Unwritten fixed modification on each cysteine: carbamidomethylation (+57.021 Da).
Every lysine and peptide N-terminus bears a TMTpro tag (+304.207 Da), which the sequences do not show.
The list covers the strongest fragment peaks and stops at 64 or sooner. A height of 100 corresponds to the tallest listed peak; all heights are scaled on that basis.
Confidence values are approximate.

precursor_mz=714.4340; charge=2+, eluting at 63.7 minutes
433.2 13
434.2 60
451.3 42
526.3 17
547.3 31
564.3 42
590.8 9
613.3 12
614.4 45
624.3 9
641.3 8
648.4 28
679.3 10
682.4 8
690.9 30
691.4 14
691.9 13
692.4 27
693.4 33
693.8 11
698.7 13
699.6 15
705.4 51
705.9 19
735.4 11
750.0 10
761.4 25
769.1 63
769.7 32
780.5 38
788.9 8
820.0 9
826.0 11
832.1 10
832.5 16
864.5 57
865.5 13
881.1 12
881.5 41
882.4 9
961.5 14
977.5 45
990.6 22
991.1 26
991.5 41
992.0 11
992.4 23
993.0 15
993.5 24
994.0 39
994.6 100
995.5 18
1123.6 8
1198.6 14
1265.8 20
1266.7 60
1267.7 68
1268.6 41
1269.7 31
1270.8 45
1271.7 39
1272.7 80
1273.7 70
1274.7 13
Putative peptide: ELTSELK
Conf.: confident
PTMs: only the fixed ones
Elemental formula: C51[13C]14H112N10[15N]4O20
Intensity explained: 35%
Cleavages seen: 6 of 6
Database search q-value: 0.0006
Neutral mass: 1426.853 Da
Stretches of unproven order: none
Annotation:
451.3 → y1
564.3 → y2
693.4 → y3
780.5 → y4
881.5 → y5
994.6 → y6
434.2 → b1
547.3 → b2
648.4 → b3
735.4 → b4
864.5 → b5
977.5 → b6
705.4 → parent-H2O^2
865.5 → b5+i
882.4 → y5+i
995.5 → y6+i

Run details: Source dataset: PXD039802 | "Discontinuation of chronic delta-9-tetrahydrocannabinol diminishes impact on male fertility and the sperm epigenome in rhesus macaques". Material from Macaca mulatta was analysed. The sample: run type: fraction series; material: seminal fluid; mixed conditions: pre-THC, moderate THC, heavy THC and post-discontinuation samples plus pooled reference. The proteins had been digested by trypsin. Instrument | Orbitrap Fusion. Low-resolution MS/MS; allow 0.5 m/z on fragment masses.